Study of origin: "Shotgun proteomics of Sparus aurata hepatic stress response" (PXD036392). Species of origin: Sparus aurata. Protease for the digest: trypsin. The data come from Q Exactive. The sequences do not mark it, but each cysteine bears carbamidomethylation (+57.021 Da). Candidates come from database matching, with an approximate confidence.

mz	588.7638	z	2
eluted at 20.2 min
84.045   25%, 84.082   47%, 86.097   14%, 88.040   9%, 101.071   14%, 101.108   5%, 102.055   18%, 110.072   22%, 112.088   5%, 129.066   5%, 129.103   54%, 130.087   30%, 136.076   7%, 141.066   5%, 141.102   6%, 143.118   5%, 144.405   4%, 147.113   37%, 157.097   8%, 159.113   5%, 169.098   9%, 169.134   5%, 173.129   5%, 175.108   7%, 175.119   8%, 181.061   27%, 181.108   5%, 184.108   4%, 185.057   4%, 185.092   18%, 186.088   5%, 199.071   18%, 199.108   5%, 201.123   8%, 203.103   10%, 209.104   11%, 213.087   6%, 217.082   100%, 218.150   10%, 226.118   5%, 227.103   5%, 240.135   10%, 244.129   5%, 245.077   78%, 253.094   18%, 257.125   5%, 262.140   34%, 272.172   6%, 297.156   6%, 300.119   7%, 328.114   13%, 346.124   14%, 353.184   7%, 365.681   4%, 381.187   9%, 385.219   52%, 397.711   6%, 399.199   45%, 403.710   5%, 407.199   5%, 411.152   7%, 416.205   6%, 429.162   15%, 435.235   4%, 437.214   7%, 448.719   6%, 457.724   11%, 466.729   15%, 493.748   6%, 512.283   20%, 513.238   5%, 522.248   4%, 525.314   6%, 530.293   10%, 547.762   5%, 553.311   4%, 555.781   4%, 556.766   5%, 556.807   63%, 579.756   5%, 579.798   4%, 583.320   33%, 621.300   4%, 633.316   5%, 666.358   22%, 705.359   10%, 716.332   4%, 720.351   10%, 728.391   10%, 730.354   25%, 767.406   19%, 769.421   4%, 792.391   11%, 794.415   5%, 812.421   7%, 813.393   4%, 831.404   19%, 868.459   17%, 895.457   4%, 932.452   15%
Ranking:
  DETTM[Oxidation]ALHDK, secure
Modifications: oxidation on M5 | Calculated monoisotopic mass: 1175.5129 Da | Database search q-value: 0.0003 | Stretches of unproven order: D1-E2
Fragment annotation: {"imm(E-H2O)": 84.045, "imm(K-NH3)": 84.082, "imm(L/I)": 86.097, "a1": 88.040, "imm(K)": 101.108, "imm(E)": 102.055, "imm(H)": 110.072, "y1-H2O": 129.103, "y1-NH3": 130.087, "y1": 147.113, "int TT-CO": 175.108, "int TT-H2O": 185.092, "int TT": 203.103, "a2": 217.082, "y2-H2O": 244.129, "b2": 245.077, "int HD": 253.094, "y2": 262.140, "b3-H2O": 328.114, "b3": 346.124, "y6++": 365.681, "y3-H2O": 381.187, "y3": 399.199, "y7-H2O++": 407.199, "y7++": 416.205, "b4-H2O": 429.162, "int ALHD": 437.214, "y8-H2O++": 457.724, "y8++": 466.729, "y4": 512.283, "y9-H2O++": 522.248, "p-CH4SO++": 556.766, "p-H2O++": 579.756, "y5": 583.320, "y6-CH4SO": 666.358, "y6": 730.354, "y7-CH4SO": 767.406, "y7-H2O": 813.393, "y7": 831.404, "y8": 932.452}
Probably mixed in: RLDPATASM[Oxidation]AK/2 at m/z 588.81, with y2 218.150, b3 385.219, b5 553.311, y8 792.391, b8 812.421